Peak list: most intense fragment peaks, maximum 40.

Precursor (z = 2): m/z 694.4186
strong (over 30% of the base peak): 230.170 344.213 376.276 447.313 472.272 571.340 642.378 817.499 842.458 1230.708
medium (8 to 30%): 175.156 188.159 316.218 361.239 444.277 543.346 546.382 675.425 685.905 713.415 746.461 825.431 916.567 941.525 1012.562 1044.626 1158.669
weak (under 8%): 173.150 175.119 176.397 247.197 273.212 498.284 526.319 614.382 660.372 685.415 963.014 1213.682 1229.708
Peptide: (tmt)-NQVAAEVAK(tmt) [99%]
Modifications: a TMT 6/10/11-plex tag on the N-terminus and a TMT 6/10/11-plex tag on K9 | Elemental formula: C55[13C]8H108N14[15N]2O18 | Explained intensity: 82% | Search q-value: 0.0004 | Source protein: Methionine--tRNA ligase, cytoplasmic (Mars1, Q68FL6) | Protein positions: 869-877 | Order taken from the database: none
Matched peaks: y1+ (376.276); y2+ (447.313); y3+ (546.382); y4+ (675.425); y5+ (746.461); y6+ (817.499); y7+ (916.567); y8+ (1044.626); b1+ (344.213); b2+ (472.272); b3+ (571.340); b4+ (642.378); b5+ (713.415); b6+ (842.458); b7+ (941.525); b8+ (1012.562); b6-NH3+ (825.431); a1+ (316.218); a2+ (444.277); a3+ (543.346); a4+ (614.382); p-H2O++ (685.415); p-NH3++ (685.905); tag ion (230.170)

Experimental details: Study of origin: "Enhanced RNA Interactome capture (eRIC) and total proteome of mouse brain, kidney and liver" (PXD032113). The sample is from Mus musculus. Sample conditions: strain: C57BL/6J; genotype: wild type. Proteins were proteolysed with trypsin. MS instrument: Orbitrap Fusion Lumos.